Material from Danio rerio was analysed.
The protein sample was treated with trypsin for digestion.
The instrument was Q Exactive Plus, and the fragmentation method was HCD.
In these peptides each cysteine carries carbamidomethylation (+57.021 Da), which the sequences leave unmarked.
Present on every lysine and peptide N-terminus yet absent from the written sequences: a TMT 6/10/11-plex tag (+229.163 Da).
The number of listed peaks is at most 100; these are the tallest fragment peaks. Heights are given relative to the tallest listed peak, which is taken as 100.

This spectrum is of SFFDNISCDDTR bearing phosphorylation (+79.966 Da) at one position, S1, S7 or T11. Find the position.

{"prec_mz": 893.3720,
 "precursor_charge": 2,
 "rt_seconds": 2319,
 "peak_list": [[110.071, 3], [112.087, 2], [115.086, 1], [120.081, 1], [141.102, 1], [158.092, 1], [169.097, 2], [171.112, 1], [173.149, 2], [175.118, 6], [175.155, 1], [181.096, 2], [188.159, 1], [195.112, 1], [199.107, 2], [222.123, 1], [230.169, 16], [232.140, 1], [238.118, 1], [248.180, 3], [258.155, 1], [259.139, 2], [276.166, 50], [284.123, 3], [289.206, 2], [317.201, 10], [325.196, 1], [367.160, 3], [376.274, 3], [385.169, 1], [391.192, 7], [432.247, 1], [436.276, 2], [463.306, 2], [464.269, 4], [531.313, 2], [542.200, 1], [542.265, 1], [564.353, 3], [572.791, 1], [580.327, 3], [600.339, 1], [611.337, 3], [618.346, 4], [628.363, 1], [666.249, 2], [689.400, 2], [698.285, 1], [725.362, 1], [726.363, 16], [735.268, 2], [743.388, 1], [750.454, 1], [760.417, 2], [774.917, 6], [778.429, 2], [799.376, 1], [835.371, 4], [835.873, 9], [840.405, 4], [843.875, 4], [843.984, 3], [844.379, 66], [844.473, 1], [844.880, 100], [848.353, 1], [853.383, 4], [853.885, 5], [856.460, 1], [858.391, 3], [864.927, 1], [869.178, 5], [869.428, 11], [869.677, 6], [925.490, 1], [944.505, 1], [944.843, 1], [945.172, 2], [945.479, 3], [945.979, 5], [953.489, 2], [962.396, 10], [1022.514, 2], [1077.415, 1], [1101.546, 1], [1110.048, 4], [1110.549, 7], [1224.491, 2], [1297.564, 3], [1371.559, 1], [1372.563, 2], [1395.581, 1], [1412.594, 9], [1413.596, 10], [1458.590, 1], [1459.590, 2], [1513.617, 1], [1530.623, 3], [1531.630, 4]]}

y2 at 276.166, y3 at 391.192 and y5 at 666.249 will fit S7 but will not fit T11. Looking at b1 at 317.201, b2 at 464.269 and b4 at 726.363, the match is with S7, not with S1. SFFDNIS[Phospho]CDDTR, modified at S7.

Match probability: 0.99
Ion assignments: 112.087 = imm R-NH3, 120.081 = imm F, 158.092 = y1-NH3, 175.118 = y1, 230.169 = cleaved tag, 258.155 = y2-H2O, 259.139 = y2-NH3, 276.166 = y2, 289.206 = a1, 317.201 = b1, 391.192 = y3, 436.276 = a2, 464.269 = b2, 611.337 = b3, 666.249 = y5, 726.363 = b4, 735.268 = y11++, 840.405 = b5, 844.379 = p-H3PO4++, 844.880 = p-H3PO4++ isotope, 848.353 = y7-H3PO4, 925.490 = a6, 953.489 = b6, 962.396 = y8-H3PO4, 1022.514 = b7-H3PO4, 1077.415 = y9-H3PO4, 1224.491 = y10-H3PO4, 1297.564 = b9-H3PO4, 1371.559 = y11-H3PO4, 1372.563 = y11-H3PO4 isotope, 1412.594 = b10-H3PO4, 1413.596 = b10-H3PO4 isotope